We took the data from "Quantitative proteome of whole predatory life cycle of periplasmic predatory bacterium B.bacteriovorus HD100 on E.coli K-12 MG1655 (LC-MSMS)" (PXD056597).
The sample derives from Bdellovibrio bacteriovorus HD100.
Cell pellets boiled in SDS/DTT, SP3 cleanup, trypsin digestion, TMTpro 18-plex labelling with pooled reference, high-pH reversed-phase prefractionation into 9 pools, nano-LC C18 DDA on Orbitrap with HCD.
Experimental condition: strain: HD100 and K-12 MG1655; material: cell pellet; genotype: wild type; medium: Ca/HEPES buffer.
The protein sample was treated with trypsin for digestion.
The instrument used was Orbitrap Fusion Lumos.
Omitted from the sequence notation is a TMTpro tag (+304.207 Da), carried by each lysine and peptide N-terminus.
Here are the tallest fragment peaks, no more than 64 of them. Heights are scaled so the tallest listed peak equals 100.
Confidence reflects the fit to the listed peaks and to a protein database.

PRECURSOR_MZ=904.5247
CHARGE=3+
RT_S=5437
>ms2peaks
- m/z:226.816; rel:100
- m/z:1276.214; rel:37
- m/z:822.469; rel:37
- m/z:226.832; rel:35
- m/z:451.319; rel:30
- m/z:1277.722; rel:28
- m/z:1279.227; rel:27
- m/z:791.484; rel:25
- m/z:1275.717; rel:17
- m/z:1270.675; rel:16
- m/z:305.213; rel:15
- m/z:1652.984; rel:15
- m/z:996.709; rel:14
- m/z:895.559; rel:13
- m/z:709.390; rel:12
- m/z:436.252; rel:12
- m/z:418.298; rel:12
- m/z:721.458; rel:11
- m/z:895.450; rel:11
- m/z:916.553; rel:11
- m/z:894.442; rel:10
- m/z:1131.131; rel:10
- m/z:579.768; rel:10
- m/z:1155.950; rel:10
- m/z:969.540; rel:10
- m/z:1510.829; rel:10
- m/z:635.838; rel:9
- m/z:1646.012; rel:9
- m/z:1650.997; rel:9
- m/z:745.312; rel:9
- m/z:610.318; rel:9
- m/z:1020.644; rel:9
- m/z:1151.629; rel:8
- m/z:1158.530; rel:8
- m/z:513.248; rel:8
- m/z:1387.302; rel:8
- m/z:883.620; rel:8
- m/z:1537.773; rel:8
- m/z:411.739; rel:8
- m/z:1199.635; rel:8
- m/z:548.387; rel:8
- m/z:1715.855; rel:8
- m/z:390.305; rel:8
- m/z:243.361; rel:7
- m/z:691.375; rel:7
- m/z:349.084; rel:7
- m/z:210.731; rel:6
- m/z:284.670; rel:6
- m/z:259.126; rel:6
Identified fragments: 451.319 (y1 +K); 883.620 (y2 +K); 996.709 (y3 +L); 548.387 (y4^2+ +V); 721.458 (y7^2+ +MSQ); 436.252 (b1 +M); 610.318 (b3 +SS); 709.390 (b4 +V); 822.469 (b5 +L); 969.540 (b6 +F); 1199.635 (b8 +TE); 1270.675 (b9 +A); 1715.855 (b13); 1131.131 (b15^2+ +LK); 691.375 (b4-18); 305.213 (whole tag)
What it could be:
1. MSSVLFTEAMSQVLKK	near certain, 99%
PTMs: only the fixed ones
Monoisotopic mass: 2710.5583 Da
Precursor mass error: -2.2 ppm
Cleavages seen: 11 of 15
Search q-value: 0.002
From protein: Aspartokinase (lysC, Q6MRF3)
Species: Bdellovibrio bacteriovorus
Neutral mass: 2710.552 Da
Order not shown by the fragments: T7-E8, M10-Q12